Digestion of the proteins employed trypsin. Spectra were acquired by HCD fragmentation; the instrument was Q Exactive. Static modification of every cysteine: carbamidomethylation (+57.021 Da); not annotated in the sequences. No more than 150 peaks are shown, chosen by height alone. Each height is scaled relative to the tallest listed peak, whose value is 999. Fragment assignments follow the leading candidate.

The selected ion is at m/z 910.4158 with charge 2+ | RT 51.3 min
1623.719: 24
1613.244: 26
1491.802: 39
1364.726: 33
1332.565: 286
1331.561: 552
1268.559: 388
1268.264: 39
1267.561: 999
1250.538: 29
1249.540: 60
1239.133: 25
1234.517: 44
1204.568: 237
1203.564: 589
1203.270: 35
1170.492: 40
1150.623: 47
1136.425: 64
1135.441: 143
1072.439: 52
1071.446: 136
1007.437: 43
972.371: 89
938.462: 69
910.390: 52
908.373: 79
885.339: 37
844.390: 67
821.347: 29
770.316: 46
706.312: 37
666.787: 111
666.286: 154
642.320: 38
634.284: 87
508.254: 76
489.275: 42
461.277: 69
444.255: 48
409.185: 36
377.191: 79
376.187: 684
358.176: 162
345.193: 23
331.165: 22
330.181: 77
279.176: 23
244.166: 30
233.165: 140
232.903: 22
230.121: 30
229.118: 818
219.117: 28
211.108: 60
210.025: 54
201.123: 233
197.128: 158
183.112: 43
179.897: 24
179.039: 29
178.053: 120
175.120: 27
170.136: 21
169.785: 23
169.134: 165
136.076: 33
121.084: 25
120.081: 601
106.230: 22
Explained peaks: 175.12 is y1 +R, 409.19 is y3 +SM[Oxidation], 508.25 is y4 +V, 770.32 is y6 +M[Oxidation]D, 885.34 is y7 +D, 972.37 is y8 +S, 1135.44 is y9 +Y, 1234.52 is y10 +V, 1331.56 is y11 +P, 666.29 is y11^2, 229.12 is b2 +EV, 376.19 is b3 +F, 489.28 is b4 +I, 444.26 is y4-CH4SO, 821.35 is y7-CH4SO, 908.37 is y8-CH4SO, 1071.45 is y9-CH4SO, 1267.56 is y11-CH4SO, 634.28 is y11-CH4SO^2, 211.11 is b2-H2O, 358.18 is b3-H2O, 201.12 is a2, 461.28 is a4, 169.13 is internal PV-CO, 197.13 is internal PV, 120.08 is F immonium, 136.08 is Y immonium, 121.08 is F immonium+i, 170.14 is internal PV-CO+i, 230.12 is b2+i, 377.19 is b3+i, 666.79 is y11^2+i, 1268.56 is y11-CH4SO+i, 1332.57 is y11+i
ID: EVFIPVYSDM[Oxidation]DVSM[Oxidation]R [very high]
Mods: oxidation on M10 and oxidation on M14; Chemical formula: C79H122N18O27S2; Precursor mass error: +0.1 ppm; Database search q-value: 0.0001; Measured neutral mass: 1818.817 Da; Residues whose order the peaks leave open: E1-V2, M10-D11, S13-M14